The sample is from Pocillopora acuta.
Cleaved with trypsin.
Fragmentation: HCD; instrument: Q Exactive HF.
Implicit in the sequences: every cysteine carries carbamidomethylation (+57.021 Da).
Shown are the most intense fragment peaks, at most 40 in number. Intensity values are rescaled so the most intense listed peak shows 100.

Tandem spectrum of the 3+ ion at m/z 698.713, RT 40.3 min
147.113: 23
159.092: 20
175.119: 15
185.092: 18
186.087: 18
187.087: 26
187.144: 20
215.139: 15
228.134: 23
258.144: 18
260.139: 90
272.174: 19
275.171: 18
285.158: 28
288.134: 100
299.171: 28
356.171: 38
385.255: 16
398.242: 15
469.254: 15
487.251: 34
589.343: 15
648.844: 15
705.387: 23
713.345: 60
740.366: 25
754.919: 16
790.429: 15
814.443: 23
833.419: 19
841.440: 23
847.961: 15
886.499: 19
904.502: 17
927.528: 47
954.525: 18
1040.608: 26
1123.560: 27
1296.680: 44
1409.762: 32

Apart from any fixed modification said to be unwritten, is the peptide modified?
Negative.

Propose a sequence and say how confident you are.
{"TWINAVLGGEVLKPEPDQK": 0.99}

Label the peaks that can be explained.
288.13 -> b(2), 260.14 -> a(2), 713.35 -> y(6), 1296.68 -> y(12), 487.25 -> y(4), 1409.76 -> y(13), 285.16 -> int NAV, 299.17 -> int INA, 187.09 -> y(3)-NH3^2, 841.44 -> y(7), 705.39 -> y(13)^2, 228.13 -> int IN, 147.11 -> y(1), 159.09 -> immonium W, 258.14 -> y(2)-NH3, 275.17 -> y(2), 186.09 -> int NA, 954.53 -> y(8), 754.92 -> y(14)^2, 469.25 -> y(8)-NH3^2, 398.24 -> int INAV, 648.84 -> y(12)^2

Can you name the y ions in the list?
y1, y2, y4, y6, y7, y8, y12, y13 and y14.

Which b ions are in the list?
b2.